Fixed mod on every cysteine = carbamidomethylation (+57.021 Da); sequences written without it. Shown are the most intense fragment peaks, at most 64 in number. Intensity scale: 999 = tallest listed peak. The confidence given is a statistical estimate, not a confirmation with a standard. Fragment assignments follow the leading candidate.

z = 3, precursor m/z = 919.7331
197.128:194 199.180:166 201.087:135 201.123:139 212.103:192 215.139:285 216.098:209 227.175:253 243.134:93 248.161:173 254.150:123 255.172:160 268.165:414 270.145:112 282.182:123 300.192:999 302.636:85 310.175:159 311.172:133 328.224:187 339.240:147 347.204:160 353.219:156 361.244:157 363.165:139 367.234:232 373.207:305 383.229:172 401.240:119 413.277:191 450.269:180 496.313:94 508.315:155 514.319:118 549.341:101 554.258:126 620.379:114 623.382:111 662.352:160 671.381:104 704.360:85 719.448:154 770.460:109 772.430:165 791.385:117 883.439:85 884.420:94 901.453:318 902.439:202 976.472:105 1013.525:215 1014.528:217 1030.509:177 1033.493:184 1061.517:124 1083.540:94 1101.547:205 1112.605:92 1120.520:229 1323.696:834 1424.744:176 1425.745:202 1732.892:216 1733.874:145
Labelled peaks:
- 216.10: b2
- 248.16: y2
- 361.24: y3
- 363.17: b3
- 508.32: y4
- 671.38: y5
- 772.43: y6
- 1030.51: y8
- 1083.54: y9-18
- 1101.55: y9
Peptide: TNFAAAWEEYGDDGEAEETYFLTK
Chance of being right: 90%
Mods: none; Monoisotopic mass: 2756.1766 Da; Mass error: +0.3 ppm; Explained intensity: 13%; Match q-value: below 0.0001; Source protein: Coatomer subunit gamma (EmuJ_000129600, A0A087VZ69); Residues: 805-828; Neutral mass: 2756.177 Da

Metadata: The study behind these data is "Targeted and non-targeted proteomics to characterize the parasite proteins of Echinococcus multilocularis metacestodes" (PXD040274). Sample origin: Echinococcus multilocularis. The protein sample was treated with trypsin for digestion. Fragmentation type: HCD.